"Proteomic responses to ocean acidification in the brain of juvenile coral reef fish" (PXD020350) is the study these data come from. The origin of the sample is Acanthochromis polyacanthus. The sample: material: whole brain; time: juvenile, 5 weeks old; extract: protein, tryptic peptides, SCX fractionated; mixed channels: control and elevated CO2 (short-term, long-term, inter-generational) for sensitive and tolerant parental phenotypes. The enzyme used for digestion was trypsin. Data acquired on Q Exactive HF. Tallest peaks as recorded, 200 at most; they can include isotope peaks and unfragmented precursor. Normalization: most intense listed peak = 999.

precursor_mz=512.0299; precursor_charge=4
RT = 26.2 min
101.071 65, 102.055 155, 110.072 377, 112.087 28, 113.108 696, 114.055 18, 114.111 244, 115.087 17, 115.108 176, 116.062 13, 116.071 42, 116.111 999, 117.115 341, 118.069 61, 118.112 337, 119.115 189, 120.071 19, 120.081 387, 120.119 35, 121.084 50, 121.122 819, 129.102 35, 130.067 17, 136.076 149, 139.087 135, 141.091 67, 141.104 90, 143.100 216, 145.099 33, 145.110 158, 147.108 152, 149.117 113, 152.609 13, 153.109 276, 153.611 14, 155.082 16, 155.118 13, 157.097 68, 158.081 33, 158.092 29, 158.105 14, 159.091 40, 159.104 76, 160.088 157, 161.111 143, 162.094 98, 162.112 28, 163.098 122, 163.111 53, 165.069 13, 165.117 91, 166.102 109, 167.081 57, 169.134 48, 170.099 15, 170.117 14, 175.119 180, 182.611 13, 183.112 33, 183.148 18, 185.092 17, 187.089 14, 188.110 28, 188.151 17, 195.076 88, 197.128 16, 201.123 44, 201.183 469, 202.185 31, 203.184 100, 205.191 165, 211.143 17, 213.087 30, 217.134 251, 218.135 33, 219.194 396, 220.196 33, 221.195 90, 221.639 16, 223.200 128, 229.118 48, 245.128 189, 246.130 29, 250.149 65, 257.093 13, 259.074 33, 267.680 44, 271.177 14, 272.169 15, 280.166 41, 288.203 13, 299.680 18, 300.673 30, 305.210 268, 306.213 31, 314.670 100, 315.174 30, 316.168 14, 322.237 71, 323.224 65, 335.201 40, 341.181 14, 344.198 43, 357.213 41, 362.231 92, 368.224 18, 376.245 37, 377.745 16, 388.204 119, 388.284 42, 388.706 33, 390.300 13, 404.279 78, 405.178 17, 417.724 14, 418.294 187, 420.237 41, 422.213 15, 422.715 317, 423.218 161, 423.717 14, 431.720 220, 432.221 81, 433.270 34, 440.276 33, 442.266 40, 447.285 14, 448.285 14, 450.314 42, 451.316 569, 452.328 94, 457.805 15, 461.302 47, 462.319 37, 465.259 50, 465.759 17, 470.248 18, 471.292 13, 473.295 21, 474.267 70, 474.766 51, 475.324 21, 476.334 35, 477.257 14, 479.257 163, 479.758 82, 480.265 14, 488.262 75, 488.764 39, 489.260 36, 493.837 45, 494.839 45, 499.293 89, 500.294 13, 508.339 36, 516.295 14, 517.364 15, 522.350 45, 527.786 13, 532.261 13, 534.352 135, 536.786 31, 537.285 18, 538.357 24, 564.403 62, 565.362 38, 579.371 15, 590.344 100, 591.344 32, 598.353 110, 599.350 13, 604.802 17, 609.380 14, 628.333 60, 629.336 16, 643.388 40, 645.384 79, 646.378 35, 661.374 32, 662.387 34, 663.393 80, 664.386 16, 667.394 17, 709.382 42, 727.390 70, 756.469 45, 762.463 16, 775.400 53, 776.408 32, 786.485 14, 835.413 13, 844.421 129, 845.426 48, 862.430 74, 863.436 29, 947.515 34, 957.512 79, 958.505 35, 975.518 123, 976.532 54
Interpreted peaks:
102.055 immonium E
110.072 immonium H
113.108 reporter ion
114.111 reporter ion
115.108 reporter ion
116.111 reporter ion
117.115 reporter ion
118.112 reporter ion
119.115 reporter ion
120.119 reporter ion
121.122 reporter ion
250.149 b2 2+
267.680 y2-CH4SO 2+
299.680 y2 2+
305.210 tag ion
306.213 tag ion M+1
314.670 b3 2+
315.174 b3 2+ M+1
344.198 int PFV
362.231 b1
388.204 b4 2+
388.706 b4 2+ M+1
422.715 b5-H2O 2+
423.218 b5-H2O 2+ M+1
423.717 b5-H2O 2+ M+2
431.720 b5 2+
432.221 b5 2+ M+1
451.316 y1
471.292 a2
479.257 b6-H2O 2+
479.758 b6-H2O 2+ M+1
488.262 b6 2+
488.764 b6 2+ M+1
499.293 b2
500.294 b2 M+1
527.786 b7-H2O 2+
534.352 y2-CH4SO
536.786 b7 2+
537.285 b7 2+ M+1
598.353 y2
628.333 b3
629.336 b3 M+1
663.393 y3-CH4SO
709.382 y9 2+
727.390 y3
762.463 y4-CH4SO
775.400 b4
776.408 b4 M+1
844.421 b5-H2O
845.426 b5-H2O M+1
862.430 b5
863.436 b5 M+1
947.515 a6
957.512 b6-H2O
975.518 b6
Candidates: {"[iTRAQ8plex]-GHEFSIPFVEM[Oxidation]K[iTRAQ8plex]": 0.99}
PTMs: an iTRAQ 8-plex tag on the N-terminus, oxidation on M11 and an iTRAQ 8-plex tag on K12 | Elemental formula: C80[13C]14H145N21[15N]2O25S | Calculated mass: 2044.0913 Da | Precursor mass error: -0.4 ppm | Share of listed intensity explained: 49% | Bonds covered: 10 of 11